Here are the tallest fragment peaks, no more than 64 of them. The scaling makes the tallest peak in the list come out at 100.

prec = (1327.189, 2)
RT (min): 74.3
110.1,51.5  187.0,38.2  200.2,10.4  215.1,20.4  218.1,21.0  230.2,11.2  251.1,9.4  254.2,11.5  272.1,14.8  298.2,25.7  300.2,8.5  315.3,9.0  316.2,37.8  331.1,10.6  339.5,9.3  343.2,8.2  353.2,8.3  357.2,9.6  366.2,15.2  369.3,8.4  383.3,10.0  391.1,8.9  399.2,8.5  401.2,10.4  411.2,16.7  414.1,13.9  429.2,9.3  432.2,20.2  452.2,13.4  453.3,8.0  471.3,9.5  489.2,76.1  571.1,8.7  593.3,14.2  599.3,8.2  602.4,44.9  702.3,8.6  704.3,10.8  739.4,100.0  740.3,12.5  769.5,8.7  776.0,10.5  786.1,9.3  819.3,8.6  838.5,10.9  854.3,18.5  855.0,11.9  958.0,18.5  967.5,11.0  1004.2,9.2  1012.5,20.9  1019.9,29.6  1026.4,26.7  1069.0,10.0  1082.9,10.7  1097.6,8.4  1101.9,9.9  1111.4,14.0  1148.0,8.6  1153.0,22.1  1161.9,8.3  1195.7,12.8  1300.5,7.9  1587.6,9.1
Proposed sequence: TLTIADNGVGMNRDEVIDHLGTIAK (99%)
Theoretical neutral mass: 2652.3541 Da; Bond coverage: 13 of 24; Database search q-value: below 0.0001; Order not shown by the fragments: T1-L2, A5-D6, N7-D14, I17-D18, A24-K25
Fragment ions: y7 at 739.4 | y5 at 489.2 | imm. H at 110.1 | y6 at 602.4 | a2 at 187.0 | b3 at 316.2 | y19(2+) at 1019.9 | b19(2+) at 1026.4 | b3-18 at 298.2 | y2 at 218.1 | b2 at 215.1 | y4 at 432.2 | b18(2+) at 958.0 | b4-18 at 411.2 | y11 at 1195.7 | y7 iso1 at 740.3 | y9 at 967.5 | y3 at 331.1 | y2-18 at 200.2 | a4 at 401.2 | y5-18 at 471.3 | b4 at 429.2 | b15 at 1587.6

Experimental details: This one is from Salmonella phage SPN3US. The sample: material: cells; medium: M9CA medium with glucose. Protein digestion was performed with trypsin. The data come from Orbitrap Fusion Lumos. Fragment masses are of low resolution, good to about 0.5 m/z.